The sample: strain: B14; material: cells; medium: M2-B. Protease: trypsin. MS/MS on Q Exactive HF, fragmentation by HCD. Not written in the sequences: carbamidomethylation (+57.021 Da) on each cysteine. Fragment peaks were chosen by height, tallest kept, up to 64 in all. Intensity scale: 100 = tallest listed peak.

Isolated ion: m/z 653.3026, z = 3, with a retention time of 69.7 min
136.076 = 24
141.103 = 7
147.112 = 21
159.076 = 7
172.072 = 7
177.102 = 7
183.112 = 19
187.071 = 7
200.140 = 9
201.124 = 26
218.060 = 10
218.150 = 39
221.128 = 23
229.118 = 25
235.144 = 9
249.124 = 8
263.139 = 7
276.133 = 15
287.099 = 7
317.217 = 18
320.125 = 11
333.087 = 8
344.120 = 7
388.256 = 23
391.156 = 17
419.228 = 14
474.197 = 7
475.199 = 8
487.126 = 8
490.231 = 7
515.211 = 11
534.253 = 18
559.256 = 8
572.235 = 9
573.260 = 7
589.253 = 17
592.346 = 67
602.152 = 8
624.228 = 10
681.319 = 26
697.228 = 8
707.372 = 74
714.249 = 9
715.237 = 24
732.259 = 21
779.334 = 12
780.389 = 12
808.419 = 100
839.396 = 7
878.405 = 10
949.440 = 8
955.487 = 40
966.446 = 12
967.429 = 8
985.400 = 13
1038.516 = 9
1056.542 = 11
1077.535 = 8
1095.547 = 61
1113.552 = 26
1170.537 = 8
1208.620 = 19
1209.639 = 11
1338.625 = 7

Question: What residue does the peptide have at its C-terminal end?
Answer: It is lysine (K).

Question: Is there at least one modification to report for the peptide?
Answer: Negative.

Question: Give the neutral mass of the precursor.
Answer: Multiplying (m/z − 1.00728) by 3 gives a neutral mass of 1956.886 Da.

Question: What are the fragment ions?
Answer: 147.112 -> y1 +K | 218.150 -> y2 +A | 317.217 -> y3 +V | 388.256 -> y4 +A | 592.346 -> y6 +GF | 707.372 -> y7 +D | 808.419 -> y8 +T | 955.487 -> y9 +F | 1056.542 -> y10 +T | 1113.552 -> y11 +G | 229.118 -> b2 +LD | 515.211 -> b5 +NGD | 572.235 -> b6 +G | 732.259 -> b7 +C | 200.140 -> y2-H2O | 1038.516 -> y10-H2O | 1095.547 -> y11-H2O | 1208.620 -> y12-H2O | 714.249 -> b7-H2O | 715.237 -> b7-NH3 | 985.400 -> b10-H2O | 201.124 -> a2 | 159.076 -> int. GT | 172.072 -> int. NG | 218.060 -> int. GC | 221.128 -> int. TF-CO | 249.124 -> int. TF | 276.133 -> int. GFA | 287.099 -> int. DNG | 320.125 -> int. DGF | 333.087 -> int. DGC | 344.120 -> int. NGDG | 419.228 -> int. LGTF

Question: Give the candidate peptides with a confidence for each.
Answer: LDNGDGCLGTFTDGFAVAK
Match probability: 99%

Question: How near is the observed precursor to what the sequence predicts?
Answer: Expected m/z 653.3035; deviation -1.4 ppm.

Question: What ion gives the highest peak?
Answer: What appears at m/z 808.419 is y8, namely the last 8 residues (TDGFAVAK), charge 1+.